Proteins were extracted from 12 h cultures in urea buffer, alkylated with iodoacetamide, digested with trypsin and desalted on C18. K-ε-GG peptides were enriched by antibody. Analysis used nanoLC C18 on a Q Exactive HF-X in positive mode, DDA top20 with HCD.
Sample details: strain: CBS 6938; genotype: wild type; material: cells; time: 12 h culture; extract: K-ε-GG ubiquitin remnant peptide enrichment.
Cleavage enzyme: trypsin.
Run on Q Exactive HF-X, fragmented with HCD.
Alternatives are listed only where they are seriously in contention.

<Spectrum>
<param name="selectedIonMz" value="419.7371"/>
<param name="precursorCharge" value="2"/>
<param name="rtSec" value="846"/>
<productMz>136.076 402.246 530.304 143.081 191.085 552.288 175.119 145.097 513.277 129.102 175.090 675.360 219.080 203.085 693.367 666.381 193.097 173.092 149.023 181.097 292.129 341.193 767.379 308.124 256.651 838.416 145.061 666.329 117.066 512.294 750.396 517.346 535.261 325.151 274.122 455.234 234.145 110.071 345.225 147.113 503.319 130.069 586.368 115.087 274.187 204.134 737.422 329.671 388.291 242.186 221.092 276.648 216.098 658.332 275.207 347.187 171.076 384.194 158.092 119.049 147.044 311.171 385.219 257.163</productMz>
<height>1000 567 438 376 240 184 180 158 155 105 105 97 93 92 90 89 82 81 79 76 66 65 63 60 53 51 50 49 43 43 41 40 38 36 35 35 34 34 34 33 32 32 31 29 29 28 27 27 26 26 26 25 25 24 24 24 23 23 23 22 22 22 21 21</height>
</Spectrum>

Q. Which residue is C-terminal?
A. Lysine, i.e. K.

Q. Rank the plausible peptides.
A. TAYDLKK
Probability: 99%
Other contenders: none found

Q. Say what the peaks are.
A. 129.102 (y1-H2O) | 136.076 (immonium Y) | 145.097 (a2) | 147.113 (y1) | 173.092 (b2) | 275.207 (y2) | 388.291 (y3) | 503.319 (y4) | 666.381 (y5) | 737.422 (y6)
Likely also present: SGYQGAVR [z=2] - 145.061 (b2) | 175.119 (y1) | 274.187 (y2) | 308.124 (b3) | 345.225 (y3) | 402.246 (y4) | 530.304 (y5) | 693.367 (y6)